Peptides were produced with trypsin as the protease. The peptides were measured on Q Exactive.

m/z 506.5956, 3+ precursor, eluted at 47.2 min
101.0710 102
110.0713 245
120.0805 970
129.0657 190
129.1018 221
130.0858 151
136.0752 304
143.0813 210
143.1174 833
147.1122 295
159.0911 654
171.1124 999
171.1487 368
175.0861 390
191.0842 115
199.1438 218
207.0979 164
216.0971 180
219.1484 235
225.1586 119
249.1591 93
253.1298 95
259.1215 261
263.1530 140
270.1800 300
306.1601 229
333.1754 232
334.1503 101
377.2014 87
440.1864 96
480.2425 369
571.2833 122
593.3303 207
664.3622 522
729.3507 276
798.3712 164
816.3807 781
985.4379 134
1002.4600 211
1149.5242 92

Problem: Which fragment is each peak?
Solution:
y(1) +K 147.1122
y(3) +TE 377.2014
y(5) +GH 571.2833
y(7) +GT 729.3507
y(8) +S 816.3807
y(9) +W 1002.4600
y(10) +F 1149.5242
b(2) +VA 171.1124
b(3) +V 270.1800
y(1)-H2O 129.1018
y(1)-NH3 130.0858
y(8)-H2O 798.3712
y(9)-NH3 985.4379
a(2) 143.1174
internal VV-CO 171.1487
internal VV 199.1438
immonium H 110.0713
immonium F 120.0805
immonium W 159.0911

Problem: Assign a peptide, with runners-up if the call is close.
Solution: VAVVFWSGTGHTEK, very high, 99%
Probable second peptide in the scan: AGSMALFGEK/2 at m/z 505.75, with b(2) 129.0657, b(3) 216.0971, y(3) 333.1754, y(4) 480.2425, y(5) 593.3303, y(6) 664.3622